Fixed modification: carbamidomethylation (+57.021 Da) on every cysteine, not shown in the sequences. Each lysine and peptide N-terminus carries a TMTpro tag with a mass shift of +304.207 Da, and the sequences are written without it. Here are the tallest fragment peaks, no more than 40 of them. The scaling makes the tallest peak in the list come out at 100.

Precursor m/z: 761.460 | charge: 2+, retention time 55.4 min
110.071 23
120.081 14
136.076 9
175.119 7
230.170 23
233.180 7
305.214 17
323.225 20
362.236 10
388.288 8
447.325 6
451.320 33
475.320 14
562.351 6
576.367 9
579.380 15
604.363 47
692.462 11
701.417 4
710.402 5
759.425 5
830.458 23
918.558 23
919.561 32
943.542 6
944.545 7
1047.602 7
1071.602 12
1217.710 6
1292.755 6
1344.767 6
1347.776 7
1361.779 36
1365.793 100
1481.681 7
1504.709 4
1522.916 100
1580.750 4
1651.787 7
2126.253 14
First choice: GLEPEIQK - 99%
Chemical formula: C56[13C]14H118N12[15N]4O20
Monoisotopic mass: 1520.9059 Da
Share of listed intensity explained: 36%
Cleavages seen: 7 of 7
Source protein: 5-azacytidine induced gene 1 (Predicted), isoform CRA_a (Cep131, A6HLA8)
Position in protein: 696-703
Observed mass: 1520.905 Da
Fragment assignments: 451.32 -> y1, 579.38 -> y2, 692.46 -> y3, 918.56 -> y5, 1047.60 -> y6, 362.24 -> b1, 475.32 -> b2, 604.36 -> b3, 701.42 -> b4, 830.46 -> b5, 943.54 -> b6, 1071.60 -> b7, 562.35 -> y2-NH3, 447.33 -> a2, 576.37 -> a3, 305.21 -> whole tag, 944.55 -> b6 13C

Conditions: Taxon: Rattus norvegicus. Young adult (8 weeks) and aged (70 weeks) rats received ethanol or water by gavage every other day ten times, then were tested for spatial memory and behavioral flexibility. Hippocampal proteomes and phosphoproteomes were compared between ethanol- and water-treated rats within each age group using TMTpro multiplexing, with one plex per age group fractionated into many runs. Experimental condition: material: hippocampus; time: young adult (8 weeks old at start); tmt mix: ethanol gavage and water gavage rats; fraction: 22. The protease here was trypsin. These spectra were measured on Q Exactive HF.